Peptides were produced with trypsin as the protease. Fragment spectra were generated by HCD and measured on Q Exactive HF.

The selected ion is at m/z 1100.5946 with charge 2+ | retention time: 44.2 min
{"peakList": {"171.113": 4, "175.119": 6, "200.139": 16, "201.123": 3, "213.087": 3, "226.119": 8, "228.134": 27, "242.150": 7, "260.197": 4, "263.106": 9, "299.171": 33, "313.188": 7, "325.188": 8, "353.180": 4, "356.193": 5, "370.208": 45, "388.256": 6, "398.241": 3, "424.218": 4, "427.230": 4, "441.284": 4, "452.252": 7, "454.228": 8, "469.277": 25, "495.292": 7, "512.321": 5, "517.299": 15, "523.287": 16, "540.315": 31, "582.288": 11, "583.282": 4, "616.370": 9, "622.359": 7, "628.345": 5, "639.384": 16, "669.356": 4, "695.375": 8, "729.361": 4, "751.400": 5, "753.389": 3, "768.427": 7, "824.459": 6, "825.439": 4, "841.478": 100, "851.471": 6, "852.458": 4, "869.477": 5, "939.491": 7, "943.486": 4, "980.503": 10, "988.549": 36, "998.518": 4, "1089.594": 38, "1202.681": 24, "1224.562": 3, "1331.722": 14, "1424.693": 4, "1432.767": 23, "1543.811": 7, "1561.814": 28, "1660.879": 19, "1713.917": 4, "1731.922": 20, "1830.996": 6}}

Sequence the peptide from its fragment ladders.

At charge 2+, a precursor m/z of 1100.5946 gives a neutral mass of 2199.175 Da.

The y series goes from the C-terminus, and its starting value is water plus a proton (19.018):
y2 260.197: +241.179 = maybe K + L/I; order not shown
y3 388.256: +128.059 = Q
y4 517.299: +129.043 = E
y5 616.370: +99.071 = V
y7 841.478: +225.108 = maybe P + Q; order not shown
y8 988.549: +147.071 = F
y9 1089.594: +101.045 = T
y10 1202.681: +113.087 = L/I
y11 1331.722: +129.041 = E
y12 1432.767: +101.045 = T
y13 1561.814: +129.047 = E
y14 1660.879: +99.065 = V
y15 1731.922: +71.043 = A
y16 1830.996: +99.074 = V
Intact peptide (MH+) less the final y ion: 369.19 = residues left unassigned

Reading the b ions from the N-terminus, with a proton (1.007) as the start:
b2 228.134: +227.127 = maybe A + R, or L/I + N, or Q + V; order not shown
b3 299.171: +71.037 = A
b4 370.208: +71.037 = A
b5 469.277: +99.069 = V
b6 540.315: +71.038 = A
b7 639.384: +99.069 = V
b8 768.427: +129.043 = E
b9 869.477: +101.050 = T
b10 998.518: +129.041 = E

These steps get as far as <gap 227.127>AAVAVETELTF<gap 225.108>VEQ<gap 241.179>, leaving the gaps open. L = Leu or Ile.

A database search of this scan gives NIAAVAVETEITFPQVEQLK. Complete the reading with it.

227.127 = NI (calculated 227.127)
225.108 = PQ (calculated 225.111)
241.179 = LK (calculated 241.179)
Whole peptide: calculated 2199.179 Da, measured 2199.175.

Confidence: almost certain, 99%
Ions assigned: 260.197 = y2; 388.256 = y3; 517.299 = y4; 616.370 = y5; 841.478 = y7; 988.549 = y8; 1089.594 = y9; 1202.681 = y10; 1331.722 = y11; 1432.767 = y12; 1561.814 = y13; 1660.879 = y14; 1731.922 = y15; 1830.996 = y16; 228.134 = b2; 299.171 = b3; 370.208 = b4; 469.277 = b5; 540.315 = b6; 639.384 = b7; 768.427 = b8; 869.477 = b9; 998.518 = b10; 824.459 = y7-NH3; 1543.811 = y13-H2O; 1713.917 = y15-H2O; 353.180 = b4-NH3; 452.252 = b5-NH3; 523.287 = b6-NH3; 622.359 = b7-NH3; 751.400 = b8-NH3; 851.471 = b9-H2O; 980.503 = b10-H2O; 200.139 = a2; 441.284 = a5; 512.321 = a6; 171.113 = AV internal; 226.119 = PQ internal; 242.150 = QL internal; 313.188 = AAVA internal; 325.188 = PQV internal; 454.228 = PQVE internal; 582.288 = PQVEQ internal; 695.375 = PQVEQL internal